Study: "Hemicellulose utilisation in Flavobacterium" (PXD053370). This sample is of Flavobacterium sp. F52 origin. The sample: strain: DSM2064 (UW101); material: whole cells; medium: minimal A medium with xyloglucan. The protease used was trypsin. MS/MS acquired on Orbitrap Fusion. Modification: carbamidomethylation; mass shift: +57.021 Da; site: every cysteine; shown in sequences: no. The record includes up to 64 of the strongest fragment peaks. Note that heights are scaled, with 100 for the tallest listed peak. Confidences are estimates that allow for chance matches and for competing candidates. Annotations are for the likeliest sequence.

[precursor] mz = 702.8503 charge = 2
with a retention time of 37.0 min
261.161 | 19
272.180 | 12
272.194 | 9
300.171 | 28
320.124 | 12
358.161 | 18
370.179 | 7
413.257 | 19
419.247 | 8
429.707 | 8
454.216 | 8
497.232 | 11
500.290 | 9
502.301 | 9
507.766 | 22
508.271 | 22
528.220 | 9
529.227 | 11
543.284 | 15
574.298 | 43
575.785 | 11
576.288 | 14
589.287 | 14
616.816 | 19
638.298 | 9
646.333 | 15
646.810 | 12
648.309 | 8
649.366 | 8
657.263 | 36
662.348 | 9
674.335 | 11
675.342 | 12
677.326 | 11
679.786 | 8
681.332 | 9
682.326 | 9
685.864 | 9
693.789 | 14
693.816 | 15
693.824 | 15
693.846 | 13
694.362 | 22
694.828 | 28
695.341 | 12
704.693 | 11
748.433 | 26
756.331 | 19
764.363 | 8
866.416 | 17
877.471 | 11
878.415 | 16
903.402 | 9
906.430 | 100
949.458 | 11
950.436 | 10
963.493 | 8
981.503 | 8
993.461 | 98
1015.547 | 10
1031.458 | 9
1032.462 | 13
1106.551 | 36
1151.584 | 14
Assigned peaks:
261.161 → y_2
320.124 → b_3
502.301 → y_5
507.766 → y_9^2
508.271 → y_9^2 M+1
528.220 → b_5
543.284 → y_10^2
616.816 → y_11^2
649.366 → y_6
657.263 → b_6
674.335 → y_12^2
693.846 → p-18^2
748.433 → y_7
756.331 → b_7
877.471 → y_8
903.402 → b_8
1031.458 → b_10
Suggested sequence: GDFAHEVFGALNK (confidence 0.99)
Formula: C64H93N17O19; Error: +1.9 ppm; Matched intensity: 25%; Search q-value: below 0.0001